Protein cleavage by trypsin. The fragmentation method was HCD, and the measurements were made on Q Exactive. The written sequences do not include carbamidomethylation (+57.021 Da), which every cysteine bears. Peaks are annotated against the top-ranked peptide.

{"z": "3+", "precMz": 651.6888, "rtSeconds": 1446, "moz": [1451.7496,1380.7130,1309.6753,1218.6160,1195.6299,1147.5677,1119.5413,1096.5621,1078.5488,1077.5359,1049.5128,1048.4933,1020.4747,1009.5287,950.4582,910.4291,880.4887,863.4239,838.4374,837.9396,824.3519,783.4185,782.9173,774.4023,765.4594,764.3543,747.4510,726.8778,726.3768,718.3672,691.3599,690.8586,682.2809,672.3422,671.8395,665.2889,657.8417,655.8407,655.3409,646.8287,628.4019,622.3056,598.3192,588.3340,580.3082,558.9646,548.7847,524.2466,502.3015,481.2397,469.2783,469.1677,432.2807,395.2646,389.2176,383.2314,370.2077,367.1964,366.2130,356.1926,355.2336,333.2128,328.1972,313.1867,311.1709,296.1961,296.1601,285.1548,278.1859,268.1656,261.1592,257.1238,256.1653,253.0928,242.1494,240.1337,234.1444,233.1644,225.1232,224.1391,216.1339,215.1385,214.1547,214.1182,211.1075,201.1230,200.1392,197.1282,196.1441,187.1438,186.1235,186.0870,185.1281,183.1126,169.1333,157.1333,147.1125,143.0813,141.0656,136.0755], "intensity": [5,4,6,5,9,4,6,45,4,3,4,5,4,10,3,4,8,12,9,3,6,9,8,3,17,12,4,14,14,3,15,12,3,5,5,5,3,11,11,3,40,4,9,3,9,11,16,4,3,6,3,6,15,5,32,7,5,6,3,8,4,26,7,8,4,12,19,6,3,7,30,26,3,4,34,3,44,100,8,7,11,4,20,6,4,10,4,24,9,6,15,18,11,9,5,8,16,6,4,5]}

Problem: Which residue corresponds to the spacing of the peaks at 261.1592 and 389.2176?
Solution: A residue mass of 128.0586, that of glutamine (Q), matches the observed gap of 128.0584.

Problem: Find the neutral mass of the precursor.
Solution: 1952.045 Da, obtained as 3 × (m/z − 1.00728).

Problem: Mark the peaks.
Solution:
y1 147.1125
y2 234.1444
y3 333.2128
y4 432.2807
y6 628.4019
y7 765.4594
y7^2+ 383.2314
y8 880.4887
y9 1009.5287
y10 1096.5621
y10^2+ 548.7847
y11 1195.6299
y11^2+ 598.3192
y12 1309.6753
y12^2+ 655.3409
y13 1380.7130
y13^2+ 690.8586
y14 1451.7496
y14^2+ 726.3768
y15^2+ 782.9173
b2 261.1592
b3 389.2176
b4 502.3015
y2-18 216.1339
y7-18 747.4510
y10-18 1078.5488
y12-17^2+ 646.8287
y15-17^2+ 774.4023
y16-18^2+ 837.9396
y16-17^2+ 838.4374
a2 233.1644
internal AA 143.0813
internal LA-28 157.1333
internal PV-28 169.1333
internal LA 185.1281
internal AN 186.0870
internal NV-28 186.1235
internal PV 197.1282
internal NV 214.1182
internal LQ-28 214.1547
internal LQ 242.1494
internal DH 253.0928
internal LAA 256.1653
internal AAN 257.1238
internal ANV 285.1548
internal PVV 296.1961
internal QLA 313.1867
internal LQL 355.2336
internal AANV 356.1926
internal LAAN 370.2077
internal PVVV 395.2646
internal SEDH 469.1677
y12^2+ isotope 655.8407
y13^2+ isotope 691.3599
y14^2+ isotope 726.8778
y15^2+ isotope 783.4185

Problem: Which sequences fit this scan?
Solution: FLQLAANVSEDHPVVVSK (very high)

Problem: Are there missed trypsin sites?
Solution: None were missed.

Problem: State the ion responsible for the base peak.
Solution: The signal at m/z 233.1644 is annotated a2: the first 2 residues (FL), charge 1+, minus CO.

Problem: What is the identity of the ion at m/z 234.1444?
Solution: The ion y2 gives the peak at m/z 234.1444; it corresponds to the last 2 residues (SK), charge 1+.